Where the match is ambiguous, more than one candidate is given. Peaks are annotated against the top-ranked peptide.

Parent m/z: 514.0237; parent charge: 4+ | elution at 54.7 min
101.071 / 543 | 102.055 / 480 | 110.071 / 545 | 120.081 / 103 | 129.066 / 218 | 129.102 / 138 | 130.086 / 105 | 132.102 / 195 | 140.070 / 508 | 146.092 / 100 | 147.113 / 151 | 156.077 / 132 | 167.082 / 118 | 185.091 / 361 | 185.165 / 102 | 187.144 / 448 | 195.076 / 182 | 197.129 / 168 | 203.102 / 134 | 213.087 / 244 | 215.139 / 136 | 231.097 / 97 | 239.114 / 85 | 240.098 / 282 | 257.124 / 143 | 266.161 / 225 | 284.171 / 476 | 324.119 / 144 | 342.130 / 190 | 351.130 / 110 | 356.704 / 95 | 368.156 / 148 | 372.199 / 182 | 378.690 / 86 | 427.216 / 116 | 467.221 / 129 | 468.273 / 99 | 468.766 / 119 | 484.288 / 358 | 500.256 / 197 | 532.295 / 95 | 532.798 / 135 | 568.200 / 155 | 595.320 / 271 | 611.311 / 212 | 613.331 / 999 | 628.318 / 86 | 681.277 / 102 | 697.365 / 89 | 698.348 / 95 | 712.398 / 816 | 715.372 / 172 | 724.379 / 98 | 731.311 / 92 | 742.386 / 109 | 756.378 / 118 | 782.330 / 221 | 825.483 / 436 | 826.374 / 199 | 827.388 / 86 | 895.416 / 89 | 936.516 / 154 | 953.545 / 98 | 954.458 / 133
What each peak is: 147.113 (y1 +K), 284.171 (y2 +H), 484.288 (y4 +SL), 613.331 (y5 +E), 712.398 (y6 +V), 356.704 (y6 2+), 825.483 (y7 +L), 953.545 (y8 +Q), 231.097 (b2 +ET), 129.102 (y1-H2O), 130.086 (y1-NH3), 266.161 (y2-H2O), 595.320 (y5-H2O), 936.516 (y8-NH3), 468.273 (y8-H2O 2+), 468.766 (y8-NH3 2+), 532.295 (y9-H2O 2+), 213.087 (b2-H2O), 342.130 (b3-H2O), 611.311 (b5-H2O), 698.348 (b6-H2O), 827.388 (b7-NH3), 954.458 (b8-H2O), 102.055 (a1), 203.102 (a2), 257.124 (int(QQ)), 372.199 (int(RSQ)), 467.221 (int(ESLH)), 500.256 (int(RSQQ)), 101.071 (immonium Q), 110.071 (immonium H)
Top hit: ETEIRSQQQQLVESLHK (0.99)
PTMs: none
Molecular formula: C86H145N27O31
Matched intensity: 60%
Backbone bonds with an ion: 8 of 16
Source protein: Nucleoporin p54 (NUP54, Q7Z3B4)
Organism: Homo sapiens
Order taken from the database: E1-T2, E3-Q9, S14-L15

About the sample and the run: The specimen is from Homo sapiens. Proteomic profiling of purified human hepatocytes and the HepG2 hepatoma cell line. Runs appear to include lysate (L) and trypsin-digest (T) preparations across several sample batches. Sample conditions: method: Q Exactive, LC-MS/MS. Digestion enzyme: trypsin. The fragments were produced by HCD.